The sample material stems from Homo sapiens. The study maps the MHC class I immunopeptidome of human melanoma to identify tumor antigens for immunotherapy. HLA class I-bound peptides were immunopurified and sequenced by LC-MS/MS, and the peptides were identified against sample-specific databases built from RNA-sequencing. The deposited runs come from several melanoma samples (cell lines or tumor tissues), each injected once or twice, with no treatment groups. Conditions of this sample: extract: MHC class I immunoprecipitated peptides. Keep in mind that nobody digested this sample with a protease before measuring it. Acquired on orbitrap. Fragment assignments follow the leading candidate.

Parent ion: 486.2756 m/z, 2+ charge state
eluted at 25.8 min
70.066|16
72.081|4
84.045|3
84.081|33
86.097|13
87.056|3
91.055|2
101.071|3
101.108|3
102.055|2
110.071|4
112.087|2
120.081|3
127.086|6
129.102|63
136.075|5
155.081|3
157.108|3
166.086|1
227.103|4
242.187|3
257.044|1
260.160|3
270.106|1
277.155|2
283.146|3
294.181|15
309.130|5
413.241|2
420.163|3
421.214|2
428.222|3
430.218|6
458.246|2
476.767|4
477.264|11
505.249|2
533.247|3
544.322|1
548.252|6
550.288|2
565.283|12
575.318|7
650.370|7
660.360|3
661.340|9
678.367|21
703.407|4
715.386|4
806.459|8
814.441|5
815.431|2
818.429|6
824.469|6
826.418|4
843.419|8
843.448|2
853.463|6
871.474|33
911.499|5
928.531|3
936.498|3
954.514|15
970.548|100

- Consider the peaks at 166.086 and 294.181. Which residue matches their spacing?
  For a gap of 128.095, the match is lysine (K), with residue mass 128.095.

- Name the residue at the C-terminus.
  Residue: phenylalanine (F).

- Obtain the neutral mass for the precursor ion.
  Neutral mass = 2 × (m/z − 1.00728) = 970.537 Da.

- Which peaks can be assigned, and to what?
  84.045 (immonium Q-17); 84.081 (immonium K-17); 86.097 (immonium L/I); 87.056 (immonium N); 101.071 (immonium Q); 101.108 (a1); 110.071 (immonium H); 120.081 (immonium F); 166.086 (y1); 277.155 (y2-17); 283.146 (b5^2+); 294.181 (y2); 309.130 (NGH internal); 428.222 (b4); 477.264 (parent-18^2+); 544.322 (y4); 548.252 (b5-17); 565.283 (b5); 650.370 (a6); 660.360 (b6-18); 661.340 (b6-17); 678.367 (b6); 715.386 (y6); 806.459 (b7); 826.418 (y7-17); 843.448 (y7)

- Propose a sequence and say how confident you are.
  KQNGHIKF [near certain, 99%]

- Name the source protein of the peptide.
  Signal peptidase complex catalytic subunit SEC11A (SEC11A, P67812), residues 104 to 111 (other genes whose proteins hold it: 1).